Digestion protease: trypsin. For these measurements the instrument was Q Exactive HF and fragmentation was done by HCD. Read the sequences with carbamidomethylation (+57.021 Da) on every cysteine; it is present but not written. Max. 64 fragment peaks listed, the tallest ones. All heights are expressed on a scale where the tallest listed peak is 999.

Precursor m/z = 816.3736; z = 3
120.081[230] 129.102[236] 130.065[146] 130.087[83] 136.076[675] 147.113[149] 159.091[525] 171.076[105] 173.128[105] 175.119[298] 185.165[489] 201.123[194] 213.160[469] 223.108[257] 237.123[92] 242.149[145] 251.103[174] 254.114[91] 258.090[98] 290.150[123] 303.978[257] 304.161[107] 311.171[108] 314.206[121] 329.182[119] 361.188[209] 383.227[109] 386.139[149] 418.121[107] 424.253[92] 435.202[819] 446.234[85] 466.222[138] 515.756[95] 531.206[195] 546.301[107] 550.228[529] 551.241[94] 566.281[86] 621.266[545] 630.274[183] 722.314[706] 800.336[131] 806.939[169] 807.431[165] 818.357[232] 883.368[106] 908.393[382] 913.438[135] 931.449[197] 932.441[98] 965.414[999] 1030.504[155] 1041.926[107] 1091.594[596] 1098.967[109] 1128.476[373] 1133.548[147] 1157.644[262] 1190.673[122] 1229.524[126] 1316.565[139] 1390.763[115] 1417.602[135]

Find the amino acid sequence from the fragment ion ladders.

The neutral mass calculated from the precursor m/z 816.3736 and charge 3+ is 2446.099 Da.

In the y series, reading runs from the C-terminus and begins at water plus a proton (19.018):
y1 175.119: +156.101 = R
y2 304.161: +129.042 = E
y3 435.202: +131.041 = M
y4 550.228: +115.026 = tentatively D
y5 621.266: +71.038 = A
y6 722.314: +101.048 = T
y7 908.393: +186.079 = W
y8 965.414: +57.021 = G
y9 1128.476: +163.062 = Y
y10 1229.524: +101.048 = T
y11 1316.565: +87.041 = S
y12 1417.602: +101.037 = T
From the last y ion to the whole peptide (MH+): 1029.50 = an unresolved gap

We read the b series from the N-terminus, starting from a proton (1.007):
b2 213.160: +212.153 = a gap, perhaps L/I + V
b3 314.206: +101.046 = T
b ion 818.357: +504.151 = an unresolved gap
b ion 1030.504: +212.147 = a gap, perhaps L/I + V

That gives [gap 212.153]T[gap 504.151][gap 212.147]TSTYGWTA[gap 115.026]MER; these steps do not settle the rest.

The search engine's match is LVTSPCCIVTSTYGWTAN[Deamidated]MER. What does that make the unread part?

212.153: LV, 212.152 by calculation
504.151: SPC[Carbamidomethyl]C[Carbamidomethyl], 504.146 by calculation
212.147: IV, 212.152 by calculation
115.026: N[Deamidated], 115.027 by calculation
Peptide mass: 2446.097 Da (calculated).

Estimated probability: 99%
Fragment annotation: 136.08 is imm(Y); 159.09 is imm(W); 173.13 is internal VT-CO; 175.12 is y1; 185.17 is a2; 201.12 is internal VT; 213.16 is b2; 258.09 is internal PC; 304.16 is y2; 314.21 is b3; 383.23 is b4-H2O; 418.12 is internal PCC; 435.20 is y3; 531.21 is internal PCCI; 550.23 is y4; 621.27 is y5; 630.27 is internal PCCIV; 722.31 is y6; 800.34 is b7-H2O; 818.36 is b7; 908.39 is y7; 965.41 is y8; 1030.50 is b9; 1128.48 is y9; 1229.52 is y10; 1316.57 is y11; 1417.60 is y12